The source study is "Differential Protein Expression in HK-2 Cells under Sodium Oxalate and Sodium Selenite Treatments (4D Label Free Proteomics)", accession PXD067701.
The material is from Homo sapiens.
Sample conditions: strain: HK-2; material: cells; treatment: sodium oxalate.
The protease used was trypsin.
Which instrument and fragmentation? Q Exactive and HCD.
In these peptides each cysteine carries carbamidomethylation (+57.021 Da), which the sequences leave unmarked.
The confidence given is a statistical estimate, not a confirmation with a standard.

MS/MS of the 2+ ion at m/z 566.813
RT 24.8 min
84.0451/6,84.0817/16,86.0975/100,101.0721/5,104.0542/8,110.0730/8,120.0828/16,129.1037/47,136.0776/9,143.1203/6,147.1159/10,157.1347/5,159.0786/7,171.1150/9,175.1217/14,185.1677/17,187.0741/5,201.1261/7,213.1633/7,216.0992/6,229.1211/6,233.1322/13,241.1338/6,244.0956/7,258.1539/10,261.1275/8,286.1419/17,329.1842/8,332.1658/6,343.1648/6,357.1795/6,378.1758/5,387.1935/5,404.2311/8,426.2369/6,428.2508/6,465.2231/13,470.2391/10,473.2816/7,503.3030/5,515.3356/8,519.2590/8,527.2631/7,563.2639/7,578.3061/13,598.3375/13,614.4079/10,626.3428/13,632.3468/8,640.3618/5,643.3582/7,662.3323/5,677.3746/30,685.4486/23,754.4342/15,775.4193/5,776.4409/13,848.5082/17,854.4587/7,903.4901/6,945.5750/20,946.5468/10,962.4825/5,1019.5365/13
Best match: IGDAVVISCAK (confidence 0.99)
Elemental formula: C48H85N13O16S; Calculated mass: 1131.5958 Da; Share of listed intensity explained: 45%; Cleavages seen: 9 of 10; Protein match: Proliferating cell nuclear antigen (PCNA, P12004); Species: Homo sapiens; Observed mass: 1131.611 Da; Residues the ladder does not order: C9-A10
Marked peaks: 86.0975 imm L/I | 129.1037 y1-H2O+ | 677.3746 y6+ | 286.1419 b3+ | 84.0817 imm K-NH3 | 578.3061 y5+ | 776.4409 y7+ | 465.2231 y4+ | 1019.5365 y10+ | 147.1159 y1+ | 171.1150 b2+ | 329.1842 a4+ | 244.0956 internal GDA | 201.1261 y2-NH3+ | 343.1648 internal GDAV | 357.1795 b4+ | 143.1203 a2+ | 962.4825 y9+ | 378.1758 y3+